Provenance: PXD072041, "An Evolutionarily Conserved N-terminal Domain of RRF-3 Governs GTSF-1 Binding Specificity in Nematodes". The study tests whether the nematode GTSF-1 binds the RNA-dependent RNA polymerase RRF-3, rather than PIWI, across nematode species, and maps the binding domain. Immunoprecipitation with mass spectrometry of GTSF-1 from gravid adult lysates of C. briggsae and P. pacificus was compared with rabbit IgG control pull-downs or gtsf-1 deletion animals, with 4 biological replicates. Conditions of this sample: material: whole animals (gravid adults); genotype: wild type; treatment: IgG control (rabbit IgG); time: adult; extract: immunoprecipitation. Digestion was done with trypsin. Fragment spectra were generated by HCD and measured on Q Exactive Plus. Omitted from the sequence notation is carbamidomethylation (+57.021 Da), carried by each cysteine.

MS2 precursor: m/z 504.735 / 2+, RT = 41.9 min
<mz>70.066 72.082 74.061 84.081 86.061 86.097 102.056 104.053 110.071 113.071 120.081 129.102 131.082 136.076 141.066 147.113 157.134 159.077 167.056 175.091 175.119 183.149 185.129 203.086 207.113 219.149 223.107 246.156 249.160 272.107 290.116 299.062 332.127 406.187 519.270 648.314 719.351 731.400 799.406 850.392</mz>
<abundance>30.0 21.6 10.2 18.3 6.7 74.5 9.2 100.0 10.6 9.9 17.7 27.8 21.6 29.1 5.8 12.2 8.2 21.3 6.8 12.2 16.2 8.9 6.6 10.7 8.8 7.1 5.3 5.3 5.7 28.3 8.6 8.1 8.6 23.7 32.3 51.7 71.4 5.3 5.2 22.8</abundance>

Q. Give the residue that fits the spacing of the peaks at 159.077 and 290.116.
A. Observed 131.039, residue mass 131.040, matched to methionine (M).

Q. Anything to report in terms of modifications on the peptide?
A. Nope.

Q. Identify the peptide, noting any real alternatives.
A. GTMAELCAR
Confidence: 0.99
Alternatives: none in contention

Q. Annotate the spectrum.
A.
175.119	y1
246.156	y2
406.187	y3
519.270	y4
648.314	y5
719.351	y6
850.392	y7
159.077	b2
290.116	b3
141.066	b2-H2O
272.107	b3-H2O
131.082	a2
175.091	int. MA-CO
203.086	int. MA
332.127	int. MAE
74.061	imm T
86.097	imm L/I
102.056	imm E
104.053	imm M